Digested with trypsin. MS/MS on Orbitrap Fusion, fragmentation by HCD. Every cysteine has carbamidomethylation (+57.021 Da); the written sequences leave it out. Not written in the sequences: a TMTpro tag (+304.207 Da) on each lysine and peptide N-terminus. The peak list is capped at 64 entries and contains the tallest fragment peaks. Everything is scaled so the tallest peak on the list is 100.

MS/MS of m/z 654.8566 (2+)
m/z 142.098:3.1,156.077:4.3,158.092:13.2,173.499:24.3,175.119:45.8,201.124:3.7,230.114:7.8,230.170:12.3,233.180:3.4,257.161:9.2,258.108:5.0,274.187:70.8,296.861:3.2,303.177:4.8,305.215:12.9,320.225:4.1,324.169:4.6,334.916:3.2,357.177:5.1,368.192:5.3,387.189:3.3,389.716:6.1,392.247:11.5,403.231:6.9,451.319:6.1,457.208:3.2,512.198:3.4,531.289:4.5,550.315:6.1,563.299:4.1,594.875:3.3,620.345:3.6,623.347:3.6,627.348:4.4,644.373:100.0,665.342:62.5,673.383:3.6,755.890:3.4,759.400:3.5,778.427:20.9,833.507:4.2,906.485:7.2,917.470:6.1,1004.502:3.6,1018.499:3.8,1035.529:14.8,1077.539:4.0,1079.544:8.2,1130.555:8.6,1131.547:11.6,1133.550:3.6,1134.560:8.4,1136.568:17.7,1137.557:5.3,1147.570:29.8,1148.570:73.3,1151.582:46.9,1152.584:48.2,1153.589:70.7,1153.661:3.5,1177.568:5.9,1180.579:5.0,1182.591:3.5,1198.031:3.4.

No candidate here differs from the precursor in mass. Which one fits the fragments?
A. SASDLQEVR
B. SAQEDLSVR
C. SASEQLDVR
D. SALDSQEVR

A, SASDLQEVR. How many b and y ions does each candidate match? 13 for A, 5 for B, 7 for C and 9 for D.

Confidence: 99%
Matched peaks: 158.09 [y1-NH3], 175.12 [y1], 230.11 [QE-CO internal], 257.16 [y2-NH3], 258.11 [QE internal], 274.19 [y2], 305.22 [tag ion], 357.18 [DLQ internal], 387.19 [ASDL internal], 392.25 [b1], 403.23 [y3], 531.29 [y4], 550.32 [b3], 627.35 [y5-NH3], 644.37 [y5], 665.34 [b4], 759.40 [y6], 778.43 [b5], 906.49 [b6], 917.47 [y8], 1018.50 [b7-NH3], 1035.53 [b7]